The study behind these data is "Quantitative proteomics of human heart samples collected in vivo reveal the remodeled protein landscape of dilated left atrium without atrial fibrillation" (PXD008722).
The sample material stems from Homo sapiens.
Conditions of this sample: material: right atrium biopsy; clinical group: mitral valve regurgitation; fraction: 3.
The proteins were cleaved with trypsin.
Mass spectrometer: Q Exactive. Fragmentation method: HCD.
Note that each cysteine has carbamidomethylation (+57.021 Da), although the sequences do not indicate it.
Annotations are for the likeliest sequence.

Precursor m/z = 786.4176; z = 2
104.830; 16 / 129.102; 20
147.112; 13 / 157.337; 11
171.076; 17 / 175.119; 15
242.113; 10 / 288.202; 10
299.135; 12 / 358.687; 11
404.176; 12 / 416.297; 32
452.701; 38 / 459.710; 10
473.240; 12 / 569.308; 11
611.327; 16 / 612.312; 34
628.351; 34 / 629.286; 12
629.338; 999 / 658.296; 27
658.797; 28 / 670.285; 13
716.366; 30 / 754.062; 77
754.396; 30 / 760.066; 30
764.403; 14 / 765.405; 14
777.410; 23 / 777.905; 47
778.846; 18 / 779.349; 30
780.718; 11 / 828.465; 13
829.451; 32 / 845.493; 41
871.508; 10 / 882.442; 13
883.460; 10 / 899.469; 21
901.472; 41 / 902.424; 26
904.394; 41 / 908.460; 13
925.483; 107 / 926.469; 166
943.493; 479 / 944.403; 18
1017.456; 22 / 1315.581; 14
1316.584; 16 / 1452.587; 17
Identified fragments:
175.119 y1
569.308 b10^2
611.327 b5-NH3
612.312 y5-NH3
628.351 b5
629.338 y5
777.410 parent-H2O^2
777.905 parent-NH3^2
828.465 b7
925.483 b8-H2O
926.469 b8-NH3
943.493 b8
Leading candidate: TRRVDTVDPPYPR (strong, 90%)
Chemical formula: C68H110N22O21
Explained intensity: 69%
Backbone bonds with an ion: 5 of 12
Organism: Homo sapiens
Residues whose order the peaks leave open: T1-D5, T6-V7, Y11-P12